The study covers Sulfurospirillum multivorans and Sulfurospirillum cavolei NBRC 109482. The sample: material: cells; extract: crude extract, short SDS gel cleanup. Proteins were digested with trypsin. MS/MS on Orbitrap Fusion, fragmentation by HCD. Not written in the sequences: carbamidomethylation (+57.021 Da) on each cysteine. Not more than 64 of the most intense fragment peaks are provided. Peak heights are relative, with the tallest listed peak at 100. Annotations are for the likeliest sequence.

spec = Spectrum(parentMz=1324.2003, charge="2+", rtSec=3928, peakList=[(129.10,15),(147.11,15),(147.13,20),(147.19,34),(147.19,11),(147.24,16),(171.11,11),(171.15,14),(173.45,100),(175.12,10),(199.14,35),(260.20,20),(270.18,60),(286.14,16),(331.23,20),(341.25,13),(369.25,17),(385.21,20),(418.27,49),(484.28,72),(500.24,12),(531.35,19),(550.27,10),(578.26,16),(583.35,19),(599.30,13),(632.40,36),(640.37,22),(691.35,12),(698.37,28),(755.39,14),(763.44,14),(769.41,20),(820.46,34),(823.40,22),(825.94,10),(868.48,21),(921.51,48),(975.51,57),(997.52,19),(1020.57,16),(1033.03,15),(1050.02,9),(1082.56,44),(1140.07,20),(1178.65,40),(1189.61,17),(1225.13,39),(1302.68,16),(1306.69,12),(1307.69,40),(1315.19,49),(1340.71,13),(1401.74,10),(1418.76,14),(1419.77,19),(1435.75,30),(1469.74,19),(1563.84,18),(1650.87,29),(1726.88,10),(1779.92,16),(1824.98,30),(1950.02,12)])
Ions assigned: [(147.11, "y1 +K"), (260.20, "y2 +L"), (331.23, "y3 +A"), (418.27, "y4 +S"), (531.35, "y5 +L"), (632.40, "y6 +T"), (763.44, "y7 +M"), (820.46, "y8 +G"), (921.51, "y9 +T"), (1020.57, "y10 +V"), (1178.65, "y12 +GT"), (1307.69, "y13 +E"), (1435.75, "y14 +Q"), (1563.84, "y15 +K"), (1650.87, "y16 +S"), (825.94, "y16^2"), (1779.92, "y17 +E"), (1950.02, "y19 +GL"), (975.51, "y19^2"), (1033.03, "y20^2 +D"), (1082.56, "y21^2 +V"), (1140.07, "y22^2 +D"), (1189.61, "y23^2 +V"), (1225.13, "y24^2 +A"), (199.14, "b2 +VV"), (270.18, "b3 +A"), (369.25, "b4 +V"), (484.28, "b5 +D"), (583.35, "b6 +V"), (698.37, "b7 +D"), (755.39, "b8 +G"), (868.48, "b9 +L"), (997.52, "b10 +E"), (1340.71, "b13 +SKQ"), (1469.74, "b14 +E"), (1726.88, "b17 +GTV"), (129.10, "y1-H2O"), (1050.02, "b21-H2O^2"), (171.15, "a2"), (341.25, "a4"), (1315.19, "precursor-H2O^2"), (171.11, "VA internal"), (286.14, "AVD internal"), (385.21, "VAVD internal")]
Sequence: VVAVDVDGLESKQEGTVTGMTLSALK
Confidence in the match: 0.99
PTMs: none
Calculated monoisotopic mass: 2646.3786 Da
Precursor error: +2.8 ppm
Intensity explained: 73%
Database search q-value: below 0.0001
Source protein: Fibronectin domain-containing lipoprotein (SMUL_0845, A0AA86AM29)
Protein positions: 288-313
Organism: Sulfurospirillum multivorans
Observed mass: 2646.386 Da